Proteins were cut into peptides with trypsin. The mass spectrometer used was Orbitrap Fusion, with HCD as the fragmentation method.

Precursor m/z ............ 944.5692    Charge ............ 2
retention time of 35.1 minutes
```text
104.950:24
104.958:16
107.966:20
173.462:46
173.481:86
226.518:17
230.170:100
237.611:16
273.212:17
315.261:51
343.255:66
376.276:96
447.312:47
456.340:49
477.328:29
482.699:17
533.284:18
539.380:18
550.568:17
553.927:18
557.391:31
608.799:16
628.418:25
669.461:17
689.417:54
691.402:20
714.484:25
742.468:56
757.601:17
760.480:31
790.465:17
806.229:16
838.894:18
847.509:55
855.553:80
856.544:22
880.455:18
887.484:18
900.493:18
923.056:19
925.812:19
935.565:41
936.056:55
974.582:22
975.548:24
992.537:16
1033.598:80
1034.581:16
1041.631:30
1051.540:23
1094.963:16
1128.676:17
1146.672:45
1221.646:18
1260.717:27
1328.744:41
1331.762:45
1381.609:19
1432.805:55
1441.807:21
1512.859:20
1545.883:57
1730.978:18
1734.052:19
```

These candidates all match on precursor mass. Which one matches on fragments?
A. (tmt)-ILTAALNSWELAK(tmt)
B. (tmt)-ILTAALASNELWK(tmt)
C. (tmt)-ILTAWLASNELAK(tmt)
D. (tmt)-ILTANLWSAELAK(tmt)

Which one? D, (tmt)-ILTANLWSAELAK(tmt).

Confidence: 99%
Ion assignments: 376.276 y1, 447.312 y2, 760.480 y5, 847.509 y6, 1033.598 y7, 1146.672 y8, 1260.717 y9, 1331.762 y10, 1432.805 y11, 1545.883 y12, 343.255 b1, 456.340 b2, 557.391 b3, 628.418 b4, 742.468 b5, 855.553 b6, 1041.631 b7, 1128.676 b8, 1328.744 b10, 1512.859 b12, 539.380 b3-H2O, 315.261 a1, 935.565 prec-H2O 2+, 936.056 prec-NH3 2+, 230.170 tag ion